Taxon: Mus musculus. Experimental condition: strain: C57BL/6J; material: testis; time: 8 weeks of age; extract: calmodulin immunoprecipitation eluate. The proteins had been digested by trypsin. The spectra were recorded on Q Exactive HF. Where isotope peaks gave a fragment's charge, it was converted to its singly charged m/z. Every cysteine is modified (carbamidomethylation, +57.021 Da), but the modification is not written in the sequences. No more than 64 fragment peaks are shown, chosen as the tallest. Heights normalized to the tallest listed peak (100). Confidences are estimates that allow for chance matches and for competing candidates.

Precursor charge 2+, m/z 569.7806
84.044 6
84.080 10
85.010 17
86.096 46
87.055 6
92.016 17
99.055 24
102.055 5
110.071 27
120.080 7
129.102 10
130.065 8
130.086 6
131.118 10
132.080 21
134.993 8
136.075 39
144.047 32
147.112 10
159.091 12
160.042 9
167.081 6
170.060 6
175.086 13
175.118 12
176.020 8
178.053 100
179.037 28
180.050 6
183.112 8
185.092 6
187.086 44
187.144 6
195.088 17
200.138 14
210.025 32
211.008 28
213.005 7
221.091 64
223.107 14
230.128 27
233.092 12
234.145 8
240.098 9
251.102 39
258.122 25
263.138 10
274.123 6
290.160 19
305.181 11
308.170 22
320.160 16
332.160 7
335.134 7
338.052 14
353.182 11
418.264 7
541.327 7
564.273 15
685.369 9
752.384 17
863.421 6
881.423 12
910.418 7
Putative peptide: AWEGNYLASK, probability 0.90
Mods: none
Formula: C52H75N13O16
Mass error: +1.0 ppm
Intensity explained: 25%
Protein: Unconventional myosin-Id (Myo1d, Q5SYD0)
Neutral mass: 1137.547 Da
Ions assigned:
84.044 6 E-H2O immonium
84.080 10 K-NH3 immonium
85.010 17 none
86.096 46 L/I immonium
87.055 6 N immonium
92.016 17 none
99.055 24 none
102.055 5 E immonium
110.071 27 none
120.080 7 none
129.102 10 y1-H2O
130.065 8 none
130.086 6 y1-NH3
131.118 10 none
132.080 21 none
134.993 8 none
136.075 39 Y immonium
144.047 32 none
147.112 10 y1
159.091 12 W immonium
160.042 9 none
167.081 6 none
170.060 6 none
175.086 13 none
175.118 12 none
176.020 8 none
178.053 100 none
179.037 28 none
180.050 6 none
183.112 8 none
185.092 6 none
187.086 44 none
187.144 6 none
195.088 17 none
200.138 14 none
210.025 32 none
211.008 28 none
213.005 7 none
221.091 64 none
223.107 14 none
230.128 27 a2
233.092 12 none
234.145 8 y2
240.098 9 none
251.102 39 none
258.122 25 b2
263.138 10 none
274.123 6 none
290.160 19 none
305.181 11 y3
308.170 22 none
320.160 16 none
332.160 7 none
335.134 7 internal GNY
338.052 14 none
353.182 11 none
418.264 7 y4
541.327 7 none
564.273 15 none
685.369 9 none
752.384 17 y7
863.421 6 y8-H2O
881.423 12 y8
910.418 7 none